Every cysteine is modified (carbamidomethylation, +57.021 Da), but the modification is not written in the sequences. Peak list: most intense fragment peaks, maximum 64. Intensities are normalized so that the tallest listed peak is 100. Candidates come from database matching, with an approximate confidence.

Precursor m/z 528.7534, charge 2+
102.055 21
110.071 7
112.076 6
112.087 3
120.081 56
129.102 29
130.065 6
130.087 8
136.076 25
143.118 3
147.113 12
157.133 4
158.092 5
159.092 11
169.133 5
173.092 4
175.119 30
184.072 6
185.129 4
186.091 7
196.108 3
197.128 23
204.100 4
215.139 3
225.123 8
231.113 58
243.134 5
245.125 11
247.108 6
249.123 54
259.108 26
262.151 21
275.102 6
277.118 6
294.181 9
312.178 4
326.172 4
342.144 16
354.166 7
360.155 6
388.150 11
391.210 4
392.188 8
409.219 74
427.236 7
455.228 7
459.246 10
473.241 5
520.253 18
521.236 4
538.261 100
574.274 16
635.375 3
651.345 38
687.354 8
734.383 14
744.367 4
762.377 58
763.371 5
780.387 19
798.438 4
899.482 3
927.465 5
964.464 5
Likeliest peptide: EFT(+27.99)LEFSR, probability 0.90
Share of listed intensity explained: 62%
Cleavages seen: 7 of 7
Precursor neutral mass: 1055.492 Da
Peak assignments:
102.055 21 a1
110.071 7 ?
112.076 6 ?
112.087 3 immonium R-NH3
120.081 56 immonium F
129.102 29 ?
130.065 6 ?
130.087 8 ?
136.076 25 ?
143.118 3 ?
147.113 12 ?
157.133 4 ?
158.092 5 y1-NH3
159.092 11 ?
169.133 5 ?
173.092 4 ?
175.119 30 y1
184.072 6 ?
185.129 4 ?
186.091 7 ?
196.108 3 ?
197.128 23 ?
204.100 4 ?
215.139 3 internal-T(+27.99)L-CO
225.123 8 internal-T(+27.99)L-H2O
231.113 58 ?
243.134 5 internal-T(+27.99)L
245.125 11 y2-NH3
247.108 6 ?
249.123 54 a2
259.108 26 b2-H2O
262.151 21 y2
275.102 6 ?
277.118 6 b2
294.181 9 ?
312.178 4 ?
326.172 4 y5 2+
342.144 16 ?
354.166 7 ?
360.155 6 ?
388.150 11 b3-H2O
391.210 4 y3-H2O
392.188 8 y3-NH3
409.219 74 y3
427.236 7 ?
455.228 7 y7-H2O 2+
459.246 10 ?
473.241 5 ?
520.253 18 y4-H2O
521.236 4 y4-NH3
538.261 100 y4
574.274 16 ?
635.375 3 ?
651.345 38 y5
687.354 8 ?
734.383 14 ?
744.367 4 ?
762.377 58 y6-H2O
763.371 5 ?
780.387 19 y6
798.438 4 ?
899.482 3 ?
927.465 5 y7
964.464 5 ?

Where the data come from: The sample was obtained from Mus musculus. Sample conditions: genotype: wild type; material: heart; extract: integral membrane fraction (carbonate-extracted); time: adult. Cleaved with trypsin.